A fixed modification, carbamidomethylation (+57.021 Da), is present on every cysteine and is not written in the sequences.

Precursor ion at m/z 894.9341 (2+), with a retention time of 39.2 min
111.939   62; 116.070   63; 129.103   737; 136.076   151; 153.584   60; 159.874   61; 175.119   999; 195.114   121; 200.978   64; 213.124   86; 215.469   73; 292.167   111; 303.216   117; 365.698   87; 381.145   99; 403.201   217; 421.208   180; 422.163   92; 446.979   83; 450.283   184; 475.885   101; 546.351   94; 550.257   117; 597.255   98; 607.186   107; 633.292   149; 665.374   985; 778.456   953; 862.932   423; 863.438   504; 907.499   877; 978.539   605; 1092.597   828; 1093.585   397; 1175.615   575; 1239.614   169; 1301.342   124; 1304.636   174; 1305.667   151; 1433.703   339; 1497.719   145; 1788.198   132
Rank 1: KYEEM[+15.9949]NAEISQFKR
Estimated probability: 99%
Modifications: oxidation on M5
Formula: C77H121N21O26S
Mass error: +1.3 ppm
Bonds covered: 11 of 13
Protein's organism: Homo sapiens
Observed mass: 1787.854 Da
Stretches of unproven order: K1-Y2, S10-Q11
Fragment annotation:
111.939   62 [?]; 116.070   63 [?]; 129.103   737 [?]; 136.076   151 [immonium Y]; 153.584   60 [?]; 159.874   61 [?]; 175.119   999 [y1+]; 195.114   121 [?]; 200.978   64 [?]; 213.124   86 [?]; 215.469   73 [?]; 292.167   111 [b2+]; 303.216   117 [y2+]; 365.698   87 [?]; 381.145   99 [?]; 403.201   217 [b3-H2O+]; 421.208   180 [b3+]; 422.163   92 [?]; 446.979   83 [?]; 450.283   184 [y3+]; 475.885   101 [?]; 546.351   94 [?]; 550.257   117 [b4+]; 597.255   98 [b10-H2O++]; 607.186   107 [?]; 633.292   149 [b5-CH4SO+]; 665.374   985 [y5+]; 778.456   953 [y6+]; 862.932   423 [parent-CH4SO++]; 863.438   504 [parent-CH4SO++ isotope]; 907.499   877 [y7+]; 978.539   605 [y8+]; 1092.597   828 [y9+]; 1093.585   397 [?]; 1175.615   575 [y10-CH4SO+]; 1239.614   169 [y10+]; 1301.342   124 [?]; 1304.636   174 [?]; 1305.667   151 [?]; 1433.703   339 [y12-CH4SO+]; 1497.719   145 [y12+]; 1788.198   132 [?]

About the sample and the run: Sample: Homo sapiens. Cleaved with trypsin. Fragmentation was carried out by HCD.